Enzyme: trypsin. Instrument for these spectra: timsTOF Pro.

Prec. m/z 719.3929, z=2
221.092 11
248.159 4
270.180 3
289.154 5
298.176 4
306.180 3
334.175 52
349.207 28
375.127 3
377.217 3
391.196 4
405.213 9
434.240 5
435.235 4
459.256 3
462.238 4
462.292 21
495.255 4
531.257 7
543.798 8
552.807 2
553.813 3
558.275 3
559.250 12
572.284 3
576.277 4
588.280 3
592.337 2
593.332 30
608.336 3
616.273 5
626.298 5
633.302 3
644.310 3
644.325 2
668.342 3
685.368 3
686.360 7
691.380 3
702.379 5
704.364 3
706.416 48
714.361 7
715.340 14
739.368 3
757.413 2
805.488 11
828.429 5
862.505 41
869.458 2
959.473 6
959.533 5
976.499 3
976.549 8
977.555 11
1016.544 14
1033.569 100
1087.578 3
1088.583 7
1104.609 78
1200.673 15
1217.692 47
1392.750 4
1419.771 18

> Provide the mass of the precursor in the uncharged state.
1436.771 Da. Working: subtract the proton mass 1.00728 from the m/z, then multiply by 2.

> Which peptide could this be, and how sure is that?
GYLAGNGVLMITTK
Confidence: very high, 99%

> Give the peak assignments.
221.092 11 b2
248.159 4 y2
270.180 3 int GVL
289.154 5 n/a
298.176 4 n/a
306.180 3 a3
334.175 52 b3
349.207 28 y3
375.127 3 n/a
377.217 3 a4
391.196 4 n/a
405.213 9 b4
434.240 5 a5
435.235 4 n/a
459.256 3 n/a
462.238 4 b5
462.292 21 y4
495.255 4 n/a
531.257 7 n/a
543.798 8 y11-H2O++
552.807 2 y11++
553.813 3 n/a
558.275 3 n/a
559.250 12 b6-NH3
572.284 3 n/a
576.277 4 b6
588.280 3 n/a
592.337 2 n/a
593.332 30 y5
608.336 3 n/a
616.273 5 b7-NH3
626.298 5 n/a
633.302 3 b7
644.310 3 n/a
644.325 2 n/a
668.342 3 n/a
685.368 3 n/a
686.360 7 n/a
691.380 3 n/a
702.379 5 n/a
704.364 3 n/a
706.416 48 y6
714.361 7 b8-H2O
715.340 14 b8-NH3
739.368 3 n/a
757.413 2 n/a
805.488 11 y7
828.429 5 b9-NH3
862.505 41 y8
869.458 2 n/a
959.473 6 b10-NH3
959.533 5 n/a
976.499 3 b10
976.549 8 y9
977.555 11 n/a
1016.544 14 y10-NH3
1033.569 100 y10
1087.578 3 y11-NH3
1088.583 7 n/a
1104.609 78 y11
1200.673 15 y12-NH3
1217.692 47 y12
1392.750 4 n/a
1419.771 18 n/a

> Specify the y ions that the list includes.
y2, y3, y4, y5, y6, y7, y8, y9, y10, y11 and y12.

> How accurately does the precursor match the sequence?
Compared with the calculated m/z (719.3921), the error amounts to +1.1 ppm.